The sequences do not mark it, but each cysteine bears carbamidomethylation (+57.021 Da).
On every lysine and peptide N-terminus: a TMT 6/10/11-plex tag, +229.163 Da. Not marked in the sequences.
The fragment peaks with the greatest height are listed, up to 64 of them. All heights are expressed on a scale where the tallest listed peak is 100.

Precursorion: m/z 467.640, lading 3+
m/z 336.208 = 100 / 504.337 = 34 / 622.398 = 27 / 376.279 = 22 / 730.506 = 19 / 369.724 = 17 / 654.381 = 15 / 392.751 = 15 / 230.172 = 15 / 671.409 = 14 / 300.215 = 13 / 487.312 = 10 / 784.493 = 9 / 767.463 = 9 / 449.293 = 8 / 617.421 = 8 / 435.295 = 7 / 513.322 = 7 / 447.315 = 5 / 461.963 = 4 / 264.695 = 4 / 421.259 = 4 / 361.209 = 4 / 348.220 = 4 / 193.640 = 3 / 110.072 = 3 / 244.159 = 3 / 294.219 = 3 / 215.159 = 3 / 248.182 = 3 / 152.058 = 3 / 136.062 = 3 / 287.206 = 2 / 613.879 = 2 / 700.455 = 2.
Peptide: RAVDLIQK
Est. probability: 0.80
Not ruled out: anything else (0.20)
Explained peaks: b1++ 193.640, cleaved tag 230.172, y2-NH3++ 244.159, b4++ 336.208, y1+ 376.279, b5++ 392.751, b6++ 449.293, precursor-NH3+++ 461.963, y2-NH3+ 487.312, y2+ 504.337, b7++ 513.322, y3+ 617.421, b4-NH3+ 654.381, b4+ 671.409, y4+ 730.506, b5-NH3+ 767.463, b5+ 784.493

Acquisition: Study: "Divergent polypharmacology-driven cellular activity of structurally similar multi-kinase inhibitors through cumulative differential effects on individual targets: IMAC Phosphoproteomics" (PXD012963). The sample derives from Homo sapiens. Sample conditions: strain: NCI-H1155; material: cells; health: lung cancer cell line; dose: 1 µM; time: 3 h; extract: IMAC phosphopeptide enrichment; tmt channels: DMSO vehicle, foretinib, cabozantinib (duplicates each). Digested with trypsin. Which instrument? Q Exactive.